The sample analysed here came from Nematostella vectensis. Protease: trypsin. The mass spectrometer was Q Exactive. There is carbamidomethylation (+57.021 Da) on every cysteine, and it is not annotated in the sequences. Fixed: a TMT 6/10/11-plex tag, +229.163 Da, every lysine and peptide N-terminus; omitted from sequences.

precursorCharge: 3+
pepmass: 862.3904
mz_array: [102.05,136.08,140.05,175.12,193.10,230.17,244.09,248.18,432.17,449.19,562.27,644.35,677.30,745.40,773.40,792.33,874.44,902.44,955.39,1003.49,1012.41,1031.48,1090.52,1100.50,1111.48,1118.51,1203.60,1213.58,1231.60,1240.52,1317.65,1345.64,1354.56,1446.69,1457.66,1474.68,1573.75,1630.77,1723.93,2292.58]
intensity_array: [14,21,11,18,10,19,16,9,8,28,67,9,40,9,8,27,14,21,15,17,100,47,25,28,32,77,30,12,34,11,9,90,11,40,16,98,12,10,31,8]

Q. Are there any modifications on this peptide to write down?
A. No modifications to list.

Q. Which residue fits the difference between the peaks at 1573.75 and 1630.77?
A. The residue mass of glycine (G) is 57.02, which matches the gap of 57.02.

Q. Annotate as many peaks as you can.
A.
m/z 1012.41: y9+
m/z 1474.68: b10+
m/z 1345.64: b9+
m/z 1118.51: b7+
m/z 562.27: y5+
m/z 1031.48: b6+
m/z 1446.69: a10+
m/z 677.30: y6+
m/z 1231.60: b8+
m/z 1111.48: y10+
m/z 1203.60: a8+
m/z 1100.50: b7-H2O+
m/z 449.19: y4+
m/z 792.33: y7+
m/z 1090.52: a7+
m/z 136.08: imm Y
m/z 902.44: b5+
m/z 230.17: whole tag
m/z 175.12: y1+
m/z 1003.49: a6+
m/z 1457.66: b10-NH3+
m/z 244.09: int(NE)
m/z 955.39: y8+
m/z 874.44: a5+
m/z 102.05: imm E
m/z 1573.75: b11+
m/z 1213.58: b8-H2O+
m/z 1240.52: y11+
m/z 1354.56: y12+
m/z 1630.77: b12+
m/z 1317.65: a9+
m/z 644.35: b3+
m/z 745.40: a4+
m/z 432.17: y4-NH3+
m/z 773.40: b4+

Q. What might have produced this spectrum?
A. REEEEESLNEVGYDDIGGCR
Conf.: 0.99

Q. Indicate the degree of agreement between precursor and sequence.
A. m/z calculated: 862.3923. Resulting error: -2.2 ppm.

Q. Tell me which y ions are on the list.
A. y1, y4, y5, y6, y7, y8, y9, y10, y11 and y12.